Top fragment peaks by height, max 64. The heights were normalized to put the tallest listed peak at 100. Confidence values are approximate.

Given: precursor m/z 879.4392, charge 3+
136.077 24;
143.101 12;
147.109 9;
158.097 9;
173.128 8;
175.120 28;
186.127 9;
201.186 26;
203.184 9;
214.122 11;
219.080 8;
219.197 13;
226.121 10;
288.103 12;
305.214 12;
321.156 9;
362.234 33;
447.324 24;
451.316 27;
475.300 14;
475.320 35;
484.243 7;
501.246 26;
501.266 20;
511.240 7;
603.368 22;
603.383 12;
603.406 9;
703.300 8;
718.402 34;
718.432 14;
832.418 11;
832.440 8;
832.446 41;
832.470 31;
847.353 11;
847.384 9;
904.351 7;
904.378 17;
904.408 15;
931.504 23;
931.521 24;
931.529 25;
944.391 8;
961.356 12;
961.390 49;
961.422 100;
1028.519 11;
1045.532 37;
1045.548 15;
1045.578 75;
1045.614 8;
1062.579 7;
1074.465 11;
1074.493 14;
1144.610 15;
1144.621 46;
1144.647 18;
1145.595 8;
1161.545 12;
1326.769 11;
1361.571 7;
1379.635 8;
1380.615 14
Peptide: (itraq8)-GIQDNVNVLSMSLGGGSSDYYR
Confidence: very high, 99%
Molecular formula: C105[13C]7H178N31[15N]O39S
Theoretical neutral mass: 2635.2855 Da
Precursor error: +3.9 ppm
Share of listed intensity explained: 40%
Protein: Subtilisin-like protease SBT1.7 (Ahy_B01g053003, A0A445AQU8)
Precursor neutral mass: 2635.296 Da
Residues whose order the peaks leave open: L9-S12, G16-S17, S18-D19
Marked peaks: {"immonium Y": 136.077, "y1": 175.120, "cleaved tag": 305.214, "y2-NH3": 321.156, "b1": 362.234, "a2": 447.324, "b2": 475.320, "y3": 501.246, "b3": 603.383, "y5": 703.300, "b4": 718.402, "b5": 832.446, "y7": 847.353, "y8": 904.378, "b6": 931.521, "y9-NH3": 944.391, "y9": 961.390, "b7-NH3": 1028.519, "b7": 1045.548, "y10": 1074.493, "b8": 1144.621, "y13-H2O": 1361.571}

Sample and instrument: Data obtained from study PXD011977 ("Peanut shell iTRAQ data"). The sample was prepared from Arachis hypogaea. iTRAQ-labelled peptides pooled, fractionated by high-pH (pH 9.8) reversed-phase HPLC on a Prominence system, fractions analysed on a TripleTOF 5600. Sample details: run type: fraction series; material: shell; extract: high-pH reversed-phase peptide fraction; itraq channels: mixed treatment conditions. Protease: trypsin. Recorded on TripleTOF 5600.